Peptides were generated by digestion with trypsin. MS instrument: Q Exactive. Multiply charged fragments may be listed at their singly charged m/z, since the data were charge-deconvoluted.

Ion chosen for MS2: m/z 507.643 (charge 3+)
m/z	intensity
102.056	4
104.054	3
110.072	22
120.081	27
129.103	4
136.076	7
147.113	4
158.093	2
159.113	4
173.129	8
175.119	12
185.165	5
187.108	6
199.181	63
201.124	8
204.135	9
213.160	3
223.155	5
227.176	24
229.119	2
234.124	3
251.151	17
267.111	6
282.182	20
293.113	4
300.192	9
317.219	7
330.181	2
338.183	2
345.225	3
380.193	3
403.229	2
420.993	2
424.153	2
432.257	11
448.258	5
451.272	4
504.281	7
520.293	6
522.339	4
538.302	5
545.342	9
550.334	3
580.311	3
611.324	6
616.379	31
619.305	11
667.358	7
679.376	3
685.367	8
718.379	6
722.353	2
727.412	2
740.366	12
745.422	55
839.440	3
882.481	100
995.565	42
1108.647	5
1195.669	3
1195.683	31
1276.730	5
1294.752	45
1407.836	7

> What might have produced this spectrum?
LLVSILHEALSAVR [very high]

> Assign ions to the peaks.
mz,ion
102.06,E immonium
110.07,H immonium
158.09,y1-NH3
159.11,internal VS-CO
173.13,internal SI-CO
175.12,y1
185.17,internal LV-CO
187.11,internal VS
199.18,a2
201.12,internal SI
213.16,internal LV
223.16,internal LH-CO
227.18,b2
251.15,internal LH
267.11,internal HE
282.18,internal LVS-H2O
300.19,internal LVS
345.23,y3
380.19,internal LHE
432.26,y4
545.34,y5
616.38,y6
727.41,y7-H2O
745.42,y7
882.48,y8
995.57,y9
1108.65,y10
1195.68,y11
1276.73,y12-H2O
1294.75,y12
1407.84,y13

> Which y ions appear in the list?
y1, y3, y4, y5, y6, y7, y8, y9, y10, y11, y12 and y13.

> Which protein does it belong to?
ATP synthase, putative (Tb11.01.1190, Q383Y7), residues 110 to 123.

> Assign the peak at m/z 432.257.
m/z 432.257 is labelled y4, which refers to the last 4 residues (SAVR), charge 1+.